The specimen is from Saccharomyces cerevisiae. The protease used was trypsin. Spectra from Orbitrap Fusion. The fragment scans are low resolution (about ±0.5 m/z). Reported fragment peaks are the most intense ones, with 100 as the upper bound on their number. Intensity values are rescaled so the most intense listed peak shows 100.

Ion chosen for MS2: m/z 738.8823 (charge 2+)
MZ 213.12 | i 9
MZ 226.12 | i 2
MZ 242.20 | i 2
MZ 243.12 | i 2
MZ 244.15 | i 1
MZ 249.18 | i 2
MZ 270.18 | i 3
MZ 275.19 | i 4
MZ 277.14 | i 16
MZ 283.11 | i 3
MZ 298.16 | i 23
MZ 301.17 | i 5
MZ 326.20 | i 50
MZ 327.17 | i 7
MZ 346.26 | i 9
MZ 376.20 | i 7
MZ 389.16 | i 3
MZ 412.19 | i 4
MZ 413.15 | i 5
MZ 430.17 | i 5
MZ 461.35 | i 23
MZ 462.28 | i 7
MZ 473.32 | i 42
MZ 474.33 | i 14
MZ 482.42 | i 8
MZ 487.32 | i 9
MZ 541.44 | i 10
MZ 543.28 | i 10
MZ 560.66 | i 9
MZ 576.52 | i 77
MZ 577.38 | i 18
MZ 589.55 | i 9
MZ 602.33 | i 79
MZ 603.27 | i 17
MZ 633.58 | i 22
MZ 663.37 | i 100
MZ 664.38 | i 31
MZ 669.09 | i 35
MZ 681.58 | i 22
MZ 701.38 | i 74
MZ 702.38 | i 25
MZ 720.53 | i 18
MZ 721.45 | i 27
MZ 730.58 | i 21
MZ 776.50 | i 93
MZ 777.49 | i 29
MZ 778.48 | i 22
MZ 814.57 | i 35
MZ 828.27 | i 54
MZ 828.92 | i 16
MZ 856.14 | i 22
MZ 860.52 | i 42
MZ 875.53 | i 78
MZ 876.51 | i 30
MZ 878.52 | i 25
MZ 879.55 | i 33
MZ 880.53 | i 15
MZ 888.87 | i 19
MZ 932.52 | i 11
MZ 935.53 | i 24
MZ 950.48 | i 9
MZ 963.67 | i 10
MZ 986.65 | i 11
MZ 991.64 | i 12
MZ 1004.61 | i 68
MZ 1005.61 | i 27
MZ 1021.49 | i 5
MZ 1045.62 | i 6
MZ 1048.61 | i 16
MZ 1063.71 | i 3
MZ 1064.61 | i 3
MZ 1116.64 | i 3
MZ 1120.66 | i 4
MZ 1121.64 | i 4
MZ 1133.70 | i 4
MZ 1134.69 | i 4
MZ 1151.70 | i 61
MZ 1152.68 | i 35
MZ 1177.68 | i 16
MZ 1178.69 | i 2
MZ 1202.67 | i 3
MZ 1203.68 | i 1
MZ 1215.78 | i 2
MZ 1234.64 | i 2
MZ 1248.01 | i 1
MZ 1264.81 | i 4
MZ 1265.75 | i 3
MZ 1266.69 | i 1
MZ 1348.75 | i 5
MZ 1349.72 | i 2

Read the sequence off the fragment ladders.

The precursor's neutral mass is 1475.750 Da, given m/z 738.8823 and charge 2+.

y series, C-terminal end first, starting from the mass of water plus a proton (19.018):
y2 275.19: +256.17 = possibly K/Q + K/Q
y3 346.26: +71.07 = A
y4 461.35: +115.09 = D
y6 663.37: +202.02 = tentatively A + M, or D + S, or T + T, order unknown
y7 776.50: +113.13 = L/I
y8 875.53: +99.03 = V
y9 1004.61: +129.08 = E
y10 1151.70: +147.09 = F
y11 1264.81: +113.11 = L/I
MH+ minus the last y ion: 211.95 = tentatively D + P, or L/I + V, order unknown

Stepping through the b ions from the N-terminus, beginning from a proton (1.007):
b2 213.12: +212.11 = tentatively D + P, or L/I + V, order unknown
b3 326.20: +113.08 = L/I
b4 473.32: +147.12 = F
b5 602.33: +129.01 = E
b6 701.38: +99.05 = V
b7 814.57: +113.19 = L/I
b ion 1202.67: +388.10 = a gap, not read here
Step from the final b ion to the whole peptide (MH+ - H2O): 256.08 = possibly K/Q + K/Q

Partial sequence: <gap 212.11>LFEVL<gap 202.02>DA<gap 256.17>. Leu and Ile weigh the same, so both are written L.

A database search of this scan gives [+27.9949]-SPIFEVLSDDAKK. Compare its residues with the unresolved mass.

212.11 Da is [+27.9949]-SP, whose residues add up to 212.080.
202.02 Da is SD, whose residues add up to 202.059.
256.17 Da is KK, whose residues add up to 256.190.
The whole peptide comes to 1475.751 Da, against 1475.750 measured.

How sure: 85%
Assigned peaks:
275.19 → y2
346.26 → y3
461.35 → y4
663.37 → y6
776.50 → y7
875.53 → y8
1004.61 → y9
1151.70 → y10
1264.81 → y11
681.58 → y12++
213.12 → b2
326.20 → b3
473.32 → b4
602.33 → b5
701.38 → b6
814.57 → b7
1202.67 → b11
986.65 → y9-H2O
1133.70 → y10-H2O
1134.69 → y10-NH3
298.16 → a3
576.52 → y5 or y10++
462.28 → y4 iso1
474.33 → b4 iso1
603.27 → b5 iso1
664.38 → y6 iso1
702.38 → b6 iso1
777.49 → y7 iso1
876.51 → y8 iso1
1005.61 → y9 iso1
1152.68 → y10 iso1
1203.68 → b11 iso1
1265.75 → y11 iso1